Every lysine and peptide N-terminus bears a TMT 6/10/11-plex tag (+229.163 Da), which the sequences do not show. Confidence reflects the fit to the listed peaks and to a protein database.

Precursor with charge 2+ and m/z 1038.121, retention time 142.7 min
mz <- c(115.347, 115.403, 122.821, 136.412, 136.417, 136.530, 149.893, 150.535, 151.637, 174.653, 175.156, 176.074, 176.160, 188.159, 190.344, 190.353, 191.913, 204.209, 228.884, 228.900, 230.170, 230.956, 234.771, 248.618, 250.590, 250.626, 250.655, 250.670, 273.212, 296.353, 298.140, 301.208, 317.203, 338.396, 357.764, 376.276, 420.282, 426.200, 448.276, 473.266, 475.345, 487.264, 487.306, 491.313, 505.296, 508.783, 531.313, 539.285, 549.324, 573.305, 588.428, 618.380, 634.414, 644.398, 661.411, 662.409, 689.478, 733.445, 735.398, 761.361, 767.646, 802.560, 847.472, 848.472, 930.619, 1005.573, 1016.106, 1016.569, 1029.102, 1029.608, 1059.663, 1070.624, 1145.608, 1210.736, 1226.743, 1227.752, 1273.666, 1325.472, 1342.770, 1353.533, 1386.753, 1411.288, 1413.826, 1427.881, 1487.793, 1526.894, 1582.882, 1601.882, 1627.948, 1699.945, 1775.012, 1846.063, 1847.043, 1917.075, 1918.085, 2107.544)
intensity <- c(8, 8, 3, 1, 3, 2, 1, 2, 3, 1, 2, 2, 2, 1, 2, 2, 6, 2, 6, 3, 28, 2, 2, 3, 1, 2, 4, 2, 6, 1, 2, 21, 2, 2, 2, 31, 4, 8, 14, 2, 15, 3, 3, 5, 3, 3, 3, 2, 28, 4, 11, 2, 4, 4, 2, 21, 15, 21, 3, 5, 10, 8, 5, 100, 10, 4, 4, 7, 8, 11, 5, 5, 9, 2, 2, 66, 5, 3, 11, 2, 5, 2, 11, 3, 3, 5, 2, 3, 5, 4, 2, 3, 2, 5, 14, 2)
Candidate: AFTIADPAEQLTLVK
Match confidence: 90%
Competing matches: nothing close
Modifications: only the fixed ones
Chemical formula: C90[13C]8H161N19[15N]2O27
Matched intensity: 74%
Bond coverage: 13 of 14
Order not fixed by the main ion series: P7-A8
Peaks accounted for:
- 848.472: b6
- 1227.752: y9
- 376.276: y1
- 549.324: b3
- 230.170: whole tag
- 662.409: b4
- 733.445: b5
- 301.208: b1
- 475.345: y2
- 689.478: y4
- 448.276: b2
- 1029.608: parent-NH3++
- 1413.826: y11
- 588.428: y3
- 1342.770: y10
- 930.619: y6
- 1145.608: b9
- 802.560: y5
- 426.200: int PAEQ
- 1029.102: parent-H2O++
- 1016.569: b8
- 273.212: a1
- 1273.666: b10
- 1627.948: y13
- 1526.894: y12
- 1386.753: b11
- 1059.663: y7
- 420.282: a2
- 634.414: a4
- 1699.945: b14
- 644.398: b4-H2O
- 1487.793: b12
- 531.313: b3-H2O
- 1582.882: b13-H2O
- 1775.012: y14
- 1210.736: y9-NH3
- 539.285: int PAEQL
- 298.140: int PAE

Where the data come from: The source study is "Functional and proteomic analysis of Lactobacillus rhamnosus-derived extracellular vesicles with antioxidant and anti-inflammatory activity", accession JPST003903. The specimen is from Lacticaseibacillus rhamnosus. Conditions of this sample: strain: BS-Pro-8 (KCTC 15876BP); material: bacterial vesicles (extracellular vesicles and cell-derived vesicles, pooled); method: TMT 6-plex, nano-LC C18, Orbitrap Exploris 480; tmt channels: extracellular vesicles and cell-derived vesicles. Digestion enzyme: trypsin. Fragmentation was carried out by HCD.